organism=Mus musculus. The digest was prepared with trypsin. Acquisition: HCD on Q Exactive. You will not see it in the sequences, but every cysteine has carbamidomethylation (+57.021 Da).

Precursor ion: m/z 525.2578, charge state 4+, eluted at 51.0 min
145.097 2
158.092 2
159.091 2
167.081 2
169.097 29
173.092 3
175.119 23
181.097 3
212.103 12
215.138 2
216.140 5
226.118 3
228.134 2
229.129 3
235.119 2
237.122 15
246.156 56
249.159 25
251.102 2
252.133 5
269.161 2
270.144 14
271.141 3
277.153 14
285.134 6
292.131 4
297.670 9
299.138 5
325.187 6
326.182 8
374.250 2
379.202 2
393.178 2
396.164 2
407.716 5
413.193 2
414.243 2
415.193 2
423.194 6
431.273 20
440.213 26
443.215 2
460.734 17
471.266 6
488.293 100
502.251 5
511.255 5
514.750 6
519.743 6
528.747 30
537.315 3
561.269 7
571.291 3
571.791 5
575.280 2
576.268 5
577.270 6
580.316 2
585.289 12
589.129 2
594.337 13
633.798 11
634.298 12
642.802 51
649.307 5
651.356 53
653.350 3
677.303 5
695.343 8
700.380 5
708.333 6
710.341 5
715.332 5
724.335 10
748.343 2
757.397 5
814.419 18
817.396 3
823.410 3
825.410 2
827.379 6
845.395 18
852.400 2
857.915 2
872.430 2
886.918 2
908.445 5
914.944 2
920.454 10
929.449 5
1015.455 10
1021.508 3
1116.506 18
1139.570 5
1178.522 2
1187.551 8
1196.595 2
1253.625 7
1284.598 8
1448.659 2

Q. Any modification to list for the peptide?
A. Yes, it bears a diglycine remnant of ubiquitin on K14.

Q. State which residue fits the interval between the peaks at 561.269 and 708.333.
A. The spacing comes out at 147.064. That corresponds to phenylalanine (F), residue mass 147.068.

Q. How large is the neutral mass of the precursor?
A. The neutral mass is 2097.002 Da, from (m/z − 1.00728) × 4.

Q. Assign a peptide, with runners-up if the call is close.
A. PATYQFHPNLDYYK(gg)AR (confidence 0.99)

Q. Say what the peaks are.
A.
145.097	internal-AT-CO
158.092	y(1)-NH3
169.097	b(2)
173.092	internal-AT
175.119	y(1)
212.103	internal-PN
228.134	internal-NL
229.129	y(2)-NH3
235.119	internal-HP
246.156	y(2)
252.133	b(3)-H2O
270.144	b(3)
285.134	internal-FH
292.131	internal-YQ
325.187	internal-PNL
326.182	y(4)++
393.178	internal-TYQ
407.716	y(5)++
413.193	internal-QFH
415.193	b(4)-H2O
440.213	internal-PNLD
471.266	y(3)-NH3
488.293	y(3)
519.743	b(9)-H2O++
528.747	b(9)++
561.269	b(5)
585.289	b(10)++
633.798	b(11)-H2O++
634.298	b(11)-H2O++ 13C
642.802	b(11)++
651.356	y(4)
708.333	b(6)
715.332	b(12)-H2O++
724.335	b(12)++
814.419	y(5)
817.396	a(7)
827.379	b(7)-H2O
845.395	b(7)
914.944	y(13)++
929.449	y(6)
1253.625	y(9)
1284.598	b(11)

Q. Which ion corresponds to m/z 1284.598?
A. The identity of the m/z 1284.598 peak is b(11): the first 11 residues (PATYQFHPNLD), charge 1+.

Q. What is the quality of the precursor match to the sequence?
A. The error is -2.3 ppm relative to the theoretical m/z of 525.2590.

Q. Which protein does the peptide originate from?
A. TBC1 domain family member 5 (Tbc1d5, Q80XQ2), residues 420 to 435.